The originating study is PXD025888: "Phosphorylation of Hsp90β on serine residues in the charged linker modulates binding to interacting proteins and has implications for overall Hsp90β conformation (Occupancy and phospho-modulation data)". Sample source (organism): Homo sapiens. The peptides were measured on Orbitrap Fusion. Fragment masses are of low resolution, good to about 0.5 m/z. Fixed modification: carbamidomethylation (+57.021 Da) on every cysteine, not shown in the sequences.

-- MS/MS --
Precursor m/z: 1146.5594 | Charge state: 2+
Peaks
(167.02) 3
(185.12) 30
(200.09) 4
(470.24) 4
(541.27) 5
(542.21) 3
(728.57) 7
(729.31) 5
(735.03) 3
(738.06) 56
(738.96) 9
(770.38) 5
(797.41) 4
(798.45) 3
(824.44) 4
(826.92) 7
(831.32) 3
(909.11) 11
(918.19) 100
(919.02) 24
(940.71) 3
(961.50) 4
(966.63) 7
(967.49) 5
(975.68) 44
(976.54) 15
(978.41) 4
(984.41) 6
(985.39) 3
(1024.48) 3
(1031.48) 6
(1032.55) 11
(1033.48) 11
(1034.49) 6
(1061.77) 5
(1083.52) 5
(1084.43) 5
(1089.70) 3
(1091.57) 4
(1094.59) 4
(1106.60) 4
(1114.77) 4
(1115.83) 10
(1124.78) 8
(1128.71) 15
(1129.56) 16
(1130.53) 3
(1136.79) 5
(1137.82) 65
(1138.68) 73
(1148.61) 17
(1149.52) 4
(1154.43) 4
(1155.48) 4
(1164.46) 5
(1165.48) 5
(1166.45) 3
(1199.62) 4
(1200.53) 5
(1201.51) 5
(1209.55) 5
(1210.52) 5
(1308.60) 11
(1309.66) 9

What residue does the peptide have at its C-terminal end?
Residue: arginine (R).

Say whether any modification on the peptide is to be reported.
Yes. On the peptide: a heavy SILAC label on R9 and a heavy SILAC label on R21.

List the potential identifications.
NIDDGTSDR(+10)PYSHALVAGIDR(+10)
Confidence: 0.99
Lower-ranked matches: n/a

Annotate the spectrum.
y17^2+ = 918.19, precursor-H2O^2+ = 1137.82, y13^2+ = 738.06, y18^2+ = 975.68, y1 = 185.12, y12 = 1308.60, y17-H2O^2+ = 909.11, y12 isotope = 1309.66, b9 = 984.41, y10-NH3 = 1031.48, y5 = 541.27, a2 = 200.09, y9 = 961.50, y8 = 824.44, y4 = 470.24, b9 isotope = 985.39, y1-H2O = 167.02, y20^2+ = 1089.70

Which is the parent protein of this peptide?
Large ribosomal subunit protein eL27 (RPL27, P61353), residues 28 to 48.

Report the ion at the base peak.
m/z 918.19, ion y17^2+, the last 17 residues (GTSDRPYSHALVAGIDR), charge 2+.

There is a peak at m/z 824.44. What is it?
At m/z 824.44 the ion is y8, which denotes the last 8 residues (ALVAGIDR), charge 1+.